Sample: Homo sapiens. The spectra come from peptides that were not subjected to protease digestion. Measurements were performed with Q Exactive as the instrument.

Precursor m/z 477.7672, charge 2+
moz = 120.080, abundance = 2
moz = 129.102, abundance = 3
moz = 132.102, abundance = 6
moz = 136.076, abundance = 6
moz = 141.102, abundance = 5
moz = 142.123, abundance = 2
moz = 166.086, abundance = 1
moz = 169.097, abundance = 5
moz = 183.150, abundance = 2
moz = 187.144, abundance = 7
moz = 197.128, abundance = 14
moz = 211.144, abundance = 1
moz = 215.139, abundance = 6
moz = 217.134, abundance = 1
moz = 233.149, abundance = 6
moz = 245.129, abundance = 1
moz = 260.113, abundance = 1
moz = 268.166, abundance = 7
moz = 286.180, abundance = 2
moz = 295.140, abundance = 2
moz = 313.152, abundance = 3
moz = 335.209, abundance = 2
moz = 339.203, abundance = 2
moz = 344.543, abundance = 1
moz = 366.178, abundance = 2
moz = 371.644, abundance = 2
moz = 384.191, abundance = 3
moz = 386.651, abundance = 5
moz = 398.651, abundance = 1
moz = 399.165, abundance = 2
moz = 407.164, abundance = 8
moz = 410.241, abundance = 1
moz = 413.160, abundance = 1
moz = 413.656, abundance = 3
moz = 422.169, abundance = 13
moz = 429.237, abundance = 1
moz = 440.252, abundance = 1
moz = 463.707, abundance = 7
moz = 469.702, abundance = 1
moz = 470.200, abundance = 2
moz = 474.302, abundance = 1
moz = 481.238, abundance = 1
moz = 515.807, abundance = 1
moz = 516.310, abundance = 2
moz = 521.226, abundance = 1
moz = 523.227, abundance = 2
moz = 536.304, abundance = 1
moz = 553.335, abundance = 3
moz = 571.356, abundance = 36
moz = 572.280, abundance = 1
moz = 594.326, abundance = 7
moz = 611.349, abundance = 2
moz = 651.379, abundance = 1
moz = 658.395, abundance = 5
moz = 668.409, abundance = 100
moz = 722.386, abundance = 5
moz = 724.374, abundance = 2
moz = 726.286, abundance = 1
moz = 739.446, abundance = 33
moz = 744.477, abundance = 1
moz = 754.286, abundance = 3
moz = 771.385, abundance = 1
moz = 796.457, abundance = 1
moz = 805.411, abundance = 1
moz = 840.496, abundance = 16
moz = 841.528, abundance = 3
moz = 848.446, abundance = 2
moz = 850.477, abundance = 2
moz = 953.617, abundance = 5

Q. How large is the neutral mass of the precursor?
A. Take the m/z, subtract 1.00728, multiply what remains by 2, and you get 953.520 Da.

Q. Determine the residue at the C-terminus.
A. Leucine or isoleucine, symbol L/I.

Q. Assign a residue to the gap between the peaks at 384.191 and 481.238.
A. The match is proline (P): gap 97.047, residue mass 97.053.

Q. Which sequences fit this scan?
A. APSQPLQTI
How sure: almost certain

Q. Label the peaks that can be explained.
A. 132.102 = y(1); 141.102 = a(2); 169.097 = b(2); 215.139 = y(2)-18; 233.149 = y(2); 295.140 = int PSQ-18; 313.152 = int PSQ; 339.203 = int QPL; 366.178 = b(4)-18; 384.191 = b(4); 440.252 = int PLQT; 481.238 = b(5); 553.335 = y(5)-18; 571.356 = y(5); 594.326 = b(6); 722.386 = b(7); 805.411 = b(8)-18

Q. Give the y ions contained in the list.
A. y1, y2 and y5.

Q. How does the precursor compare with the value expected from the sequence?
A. theoretical_mz=477.7664; error=+1.7 ppm.

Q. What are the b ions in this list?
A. b2, b4, b5, b6 and b7.